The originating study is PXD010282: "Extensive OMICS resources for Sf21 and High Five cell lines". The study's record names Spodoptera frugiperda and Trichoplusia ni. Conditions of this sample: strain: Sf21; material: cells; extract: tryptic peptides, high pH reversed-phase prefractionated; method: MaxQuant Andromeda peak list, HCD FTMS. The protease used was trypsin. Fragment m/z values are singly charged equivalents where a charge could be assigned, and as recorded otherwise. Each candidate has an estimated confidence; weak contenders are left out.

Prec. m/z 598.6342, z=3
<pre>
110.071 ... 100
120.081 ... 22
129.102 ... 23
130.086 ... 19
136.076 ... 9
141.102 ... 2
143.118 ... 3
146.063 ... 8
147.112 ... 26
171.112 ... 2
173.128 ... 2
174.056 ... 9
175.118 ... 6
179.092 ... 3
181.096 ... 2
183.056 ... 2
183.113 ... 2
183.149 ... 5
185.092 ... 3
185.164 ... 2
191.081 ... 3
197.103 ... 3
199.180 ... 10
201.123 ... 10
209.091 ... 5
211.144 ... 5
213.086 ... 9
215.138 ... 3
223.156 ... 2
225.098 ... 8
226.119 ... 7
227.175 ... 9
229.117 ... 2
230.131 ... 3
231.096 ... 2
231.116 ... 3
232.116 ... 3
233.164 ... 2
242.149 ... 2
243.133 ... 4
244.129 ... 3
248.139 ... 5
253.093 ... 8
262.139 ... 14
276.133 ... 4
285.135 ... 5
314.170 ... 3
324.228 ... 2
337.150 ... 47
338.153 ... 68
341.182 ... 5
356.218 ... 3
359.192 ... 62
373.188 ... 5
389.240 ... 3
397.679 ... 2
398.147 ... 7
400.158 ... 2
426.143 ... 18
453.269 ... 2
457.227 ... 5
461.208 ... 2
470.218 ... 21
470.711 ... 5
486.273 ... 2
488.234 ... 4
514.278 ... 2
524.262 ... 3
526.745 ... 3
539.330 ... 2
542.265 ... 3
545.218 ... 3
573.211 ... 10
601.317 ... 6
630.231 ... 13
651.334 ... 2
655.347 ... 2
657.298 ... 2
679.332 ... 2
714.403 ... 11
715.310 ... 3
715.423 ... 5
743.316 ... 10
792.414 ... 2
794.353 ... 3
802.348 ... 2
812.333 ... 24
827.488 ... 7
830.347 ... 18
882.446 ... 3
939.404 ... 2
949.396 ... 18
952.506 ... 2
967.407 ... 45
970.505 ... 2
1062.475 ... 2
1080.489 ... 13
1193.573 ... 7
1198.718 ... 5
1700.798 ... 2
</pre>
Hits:
  [Acetyl]-MDHFGLSHILLEPDK, 0.99
Formula: C81H124N20O24S; Monoisotopic mass: 1792.8818 Da; Precursor error: -0.6 ppm; Share of listed intensity explained: 67%; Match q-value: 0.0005; Order not fixed by the main ion series: D2-H3
Fragment assignments: y1+ +K at 147.112 | y2+ +D at 262.139 | y3+ +P at 359.192 | y4+ +E at 488.234 | y5+ +L at 601.317 | y6+ +L at 714.403 | y7+ +I at 827.488 | b1+ +[Acetyl]-M at 174.056 | b3+ +DH at 426.143 | b4+ +F at 573.211 | b5+ +G at 630.231 | b6+ +L at 743.316 | b7+ +S at 830.347 | b8+ +H at 967.407 | b9+ +I at 1080.489 | b10+ +L at 1193.573 | y1-H2O+ at 129.102 | y1-NH3+ at 130.086 | y2-H2O+ at 244.129 | y3-H2O+ at 341.182 | b7-H2O+ at 812.333 | b8-H2O+ at 949.396 | b9-H2O+ at 1062.475 | a1+ at 146.063 | a3+ at 398.147 | a4+ at 545.218 | a7+ at 802.348 | int GL-CO at 143.118 | int GL at 171.112 | int LS-CO at 173.128 | int LS-H2O at 183.113 | int PD-CO at 185.092 | int SH-CO at 197.103 | int IL-CO at 199.180 | int LS at 201.123 | int PD at 213.086 | int LE-CO at 215.138 | int SH at 225.098 | int IL at 227.175 | int LE at 243.133 | int DH at 253.093 | int HF at 285.135 | int LLE at 356.218 | int DHF at 400.158 | int LLEP at 453.269 | immonium H at 110.071 | immonium F at 120.081